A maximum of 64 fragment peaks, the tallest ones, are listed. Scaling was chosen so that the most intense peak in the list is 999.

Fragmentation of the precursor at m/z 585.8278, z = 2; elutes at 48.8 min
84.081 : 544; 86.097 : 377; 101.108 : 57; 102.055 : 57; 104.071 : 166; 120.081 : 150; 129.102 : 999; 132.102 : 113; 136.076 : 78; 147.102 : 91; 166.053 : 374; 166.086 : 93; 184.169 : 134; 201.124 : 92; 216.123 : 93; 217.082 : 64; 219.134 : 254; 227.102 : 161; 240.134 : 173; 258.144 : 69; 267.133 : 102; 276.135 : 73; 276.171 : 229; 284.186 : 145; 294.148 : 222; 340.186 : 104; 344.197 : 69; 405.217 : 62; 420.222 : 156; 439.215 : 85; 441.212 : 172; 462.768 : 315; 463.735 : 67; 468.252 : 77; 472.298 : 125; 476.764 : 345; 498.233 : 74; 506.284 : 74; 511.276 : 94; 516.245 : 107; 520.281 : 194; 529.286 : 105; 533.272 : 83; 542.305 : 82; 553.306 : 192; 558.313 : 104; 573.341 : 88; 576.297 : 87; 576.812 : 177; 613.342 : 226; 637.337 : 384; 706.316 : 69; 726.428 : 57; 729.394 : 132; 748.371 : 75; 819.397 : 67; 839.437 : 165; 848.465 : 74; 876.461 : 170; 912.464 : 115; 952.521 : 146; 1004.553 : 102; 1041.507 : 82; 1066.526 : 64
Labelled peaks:
84.081  imm. K-NH3
86.097  imm. L/I
101.108  imm. K
102.055  imm. E
132.102  y1
201.124  y2-H2O
219.134  y2
340.186  internal PEL
420.222  b7++
468.252  b8-NH3++
476.764  b8++
511.276  b9-H2O++
520.281  b9++
542.305  b4
558.313  y5
613.342  b5
839.437  b7
952.521  b8
Proposed sequence: REKQAPELSL - 0.99
Modified residues: none
Elemental formula: C50H87N15O17
Calculated mass: 1169.6404 Da
Intensity explained: 32%
Bond coverage: 5 of 9
Protein: DNA fragmentation factor subunit alpha (DFFA, O00273)
Position in protein: 246-255
Protein's organism: Homo sapiens
Another precursor seems to contribute: KEFQPVFKM(+15.99) (2+, m/z 585.31): y1 166.053, b2 258.144, y2 294.148, b4 533.272, y5 637.337, b6 729.394, b7 876.461, y7 912.464, b8 1004.553, y8 1041.507

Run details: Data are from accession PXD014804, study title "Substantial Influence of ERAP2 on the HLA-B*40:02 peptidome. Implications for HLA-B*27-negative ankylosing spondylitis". Organism of origin: Homo sapiens. The sample: strain: HMy2.C1R transfected with HLA-B*40:02; material: B lymphoblastoid cells; extract: HLA class I-bound peptides (W6/32 immunoaffinity, acid elution). No enzymatic digestion preceded the measurement of these peptides. The fragmentation method was HCD, and the measurements were made on Q Exactive.